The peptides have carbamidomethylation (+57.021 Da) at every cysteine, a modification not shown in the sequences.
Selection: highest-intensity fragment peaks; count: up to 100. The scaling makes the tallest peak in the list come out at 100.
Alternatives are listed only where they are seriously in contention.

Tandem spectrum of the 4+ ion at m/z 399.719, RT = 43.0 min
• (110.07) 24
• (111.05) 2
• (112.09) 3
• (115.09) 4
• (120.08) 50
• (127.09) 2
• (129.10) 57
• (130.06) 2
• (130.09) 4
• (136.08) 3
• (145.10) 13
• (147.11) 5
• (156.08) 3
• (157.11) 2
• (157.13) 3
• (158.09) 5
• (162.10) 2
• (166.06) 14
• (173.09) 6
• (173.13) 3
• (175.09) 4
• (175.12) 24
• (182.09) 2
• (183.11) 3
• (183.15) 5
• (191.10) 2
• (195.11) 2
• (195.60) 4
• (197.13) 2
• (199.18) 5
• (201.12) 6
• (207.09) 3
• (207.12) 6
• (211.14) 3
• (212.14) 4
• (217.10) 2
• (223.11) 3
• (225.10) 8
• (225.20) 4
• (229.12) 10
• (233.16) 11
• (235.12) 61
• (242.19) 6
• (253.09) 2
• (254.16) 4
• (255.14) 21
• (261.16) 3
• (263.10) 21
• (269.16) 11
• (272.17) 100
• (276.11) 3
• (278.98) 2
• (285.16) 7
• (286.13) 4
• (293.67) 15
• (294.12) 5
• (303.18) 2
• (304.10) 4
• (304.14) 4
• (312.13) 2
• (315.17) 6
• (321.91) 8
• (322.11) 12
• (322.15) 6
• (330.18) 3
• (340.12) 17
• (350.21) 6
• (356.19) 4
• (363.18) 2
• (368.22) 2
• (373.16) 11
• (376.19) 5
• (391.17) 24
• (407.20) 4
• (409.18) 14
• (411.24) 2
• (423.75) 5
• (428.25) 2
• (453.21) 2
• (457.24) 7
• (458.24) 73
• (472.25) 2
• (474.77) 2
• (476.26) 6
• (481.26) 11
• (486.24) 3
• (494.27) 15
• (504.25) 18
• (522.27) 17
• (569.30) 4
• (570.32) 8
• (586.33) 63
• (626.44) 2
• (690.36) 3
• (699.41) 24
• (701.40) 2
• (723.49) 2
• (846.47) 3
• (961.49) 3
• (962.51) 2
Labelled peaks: [(175.12, "y1 +R"), (272.17, "y2 +P"), (458.24, "y4 +GE"), (586.33, "y5 +K"), (293.67, "y5++"), (699.41, "y6 +L"), (350.21, "y6++"), (846.47, "y7 +F"), (423.75, "y7++"), (481.26, "y8++ +D"), (235.12, "b2 +PH"), (322.15, "b3 +S"), (409.18, "b4 +S"), (522.27, "b5 +L"), (157.11, "y1-H2O"), (158.09, "y1-NH3"), (254.16, "y2-H2O"), (255.14, "y2-NH3"), (569.30, "y5-NH3"), (285.16, "y5-NH3++"), (472.25, "y8-H2O++"), (304.14, "b3-H2O"), (391.17, "b4-H2O"), (504.25, "b5-H2O"), (207.12, "a2"), (494.27, "a5"), (173.13, "SL-CO internal"), (183.11, "SL-H2O internal"), (201.12, "SL internal"), (207.09, "HS-H2O internal"), (225.10, "HS internal"), (229.12, "LD internal"), (233.16, "FL-CO internal"), (242.19, "LK internal"), (261.16, "FL internal"), (263.10, "DF internal"), (294.12, "HSS-H2O internal"), (312.13, "HSS internal"), (315.17, "KGE internal"), (376.19, "LDF internal"), (428.25, "LKGE internal"), (110.07, "imm(H)"), (112.09, "imm(R-NH3)"), (120.08, "imm(F)")]
Candidate: PHSSLLDFLKGEPR, 99%
PTMs: none
Monoisotopic mass: 1594.8467 Da
Matched intensity: 70%

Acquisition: Sample details: run type: standard. Fragmentation used: HCD. The peptides are synthetic standards.